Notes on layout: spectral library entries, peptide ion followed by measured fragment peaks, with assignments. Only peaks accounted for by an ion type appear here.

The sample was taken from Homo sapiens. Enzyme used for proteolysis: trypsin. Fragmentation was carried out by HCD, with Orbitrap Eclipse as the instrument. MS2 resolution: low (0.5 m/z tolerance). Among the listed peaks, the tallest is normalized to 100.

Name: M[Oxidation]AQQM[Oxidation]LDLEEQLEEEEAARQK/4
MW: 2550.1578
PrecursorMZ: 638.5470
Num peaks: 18
201.05 22 b2-H2O
475.20 54 b4
545.24 39 y9 2+
573.18 36 y5
601.74 22 y10 2+
622.19 69 b5
730.40 69 y12 2+
735.20 24 b6
795.29 75 y13 2+
813.36 21 y7-H2O
814.32 25 y7-NH3
831.38 34 y7
850.29 59 b7
851.38 99 y14 2+
909.04 100 y15 2+
960.47 40 y8
1089.46 27 y9
1202.65 22 y10 or y20 2+
Estimated confidence: near certain, 99%

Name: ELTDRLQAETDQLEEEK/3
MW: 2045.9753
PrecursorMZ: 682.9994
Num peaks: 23
215.19 99 a2
276.16 19 y2
516.26 33 y4-H2O
534.23 32 y4
597.25 48 b5-H2O
647.32 45 y5
648.28 22 y5 isotope
710.42 60 b6-H2O
775.29 53 y6
838.40 100 b7-H2O
839.37 31 b7-H2O isotope
852.33 23 y14 2+
873.42 21 y7-NH3
890.42 59 y7
891.48 17 y7 isotope
902.87 87 y15 2+
909.45 42 b8-H2O
910.55 19 b8-H2O isotope
959.34 21 y16 2+
991.44 77 y8
992.43 34 y8 isotope
1120.46 29 y9
1191.48 22 y10
Estimated confidence: near certain, 99%

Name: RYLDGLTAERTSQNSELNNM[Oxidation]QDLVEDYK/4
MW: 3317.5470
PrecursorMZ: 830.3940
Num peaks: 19
310.22 36 y2
425.16 24 y3
554.18 30 y4
653.31 17 y5
700.34 23 b6-H2O
718.24 18 b6
746.47 24 b13 2+
766.50 28 y6
803.35 26 b14 2+
810.35 69 y20 3+
846.89 28 b15 2+
881.43 29 y7
911.40 100 b16 2+
967.99 61 b17 2+
1009.41 40 y8
1025.09 41 b18 2+
1082.01 20 b19 2+
1156.54 17 y9
1270.55 23 y10
Estimated confidence: near certain, 99%